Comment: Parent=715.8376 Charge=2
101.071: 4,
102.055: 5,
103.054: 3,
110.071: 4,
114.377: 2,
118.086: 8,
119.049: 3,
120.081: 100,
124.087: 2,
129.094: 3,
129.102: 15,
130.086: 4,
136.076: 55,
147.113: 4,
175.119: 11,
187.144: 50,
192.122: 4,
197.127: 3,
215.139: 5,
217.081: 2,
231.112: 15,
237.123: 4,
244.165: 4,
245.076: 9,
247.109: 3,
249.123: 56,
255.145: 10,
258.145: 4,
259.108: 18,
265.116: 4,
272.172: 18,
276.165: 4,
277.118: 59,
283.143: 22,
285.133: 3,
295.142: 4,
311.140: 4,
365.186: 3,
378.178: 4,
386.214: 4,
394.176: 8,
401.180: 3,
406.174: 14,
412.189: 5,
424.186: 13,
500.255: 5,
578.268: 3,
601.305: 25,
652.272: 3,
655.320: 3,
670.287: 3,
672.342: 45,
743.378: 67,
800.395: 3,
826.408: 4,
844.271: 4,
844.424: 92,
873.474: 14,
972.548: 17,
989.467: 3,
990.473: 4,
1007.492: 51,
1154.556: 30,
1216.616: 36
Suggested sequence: EFFYTAATNNPR
Probability: 0.99
Close rivals: -
Mods: none | Calculated mass: 1429.6626 Da | Precursor mass error: -1.4 ppm | Matched intensity: 75% | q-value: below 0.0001 | Residues whose order the peaks leave open: E1-F2
Peak assignments: a1 102.055, immonium F 120.081, immonium Y 136.076, y1 175.119, int(YT-CO) 237.123, int(YT-H2O) 247.109, a2 249.123, y2-NH3 255.145, b2-H2O 259.108, int(YT) 265.116, y2 272.172, b2 277.118, int(FY-CO) 283.143, int(FF) 295.142, int(FY) 311.140, y3 386.214, int(FYT-H2O) 394.176, int(ATNN) 401.180, b3-H2O 406.174, int(FYT) 412.189, b3 424.186, y4 500.255, y5 601.305, y6-NH3 655.320, b5-H2O 670.287, y6 672.342, y7 743.378, y8-H2O 826.408, y8 844.424, y9 1007.492, y10 1154.556

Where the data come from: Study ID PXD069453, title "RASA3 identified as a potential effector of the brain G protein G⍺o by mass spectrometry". This one is from Mus musculus. Sample details: material: whole brain lysate immunoprecipitate; treatment: control IgG IP; extract: gel plug in-gel tryptic digest. Protease used: trypsin. Instrument: Q Exactive Plus.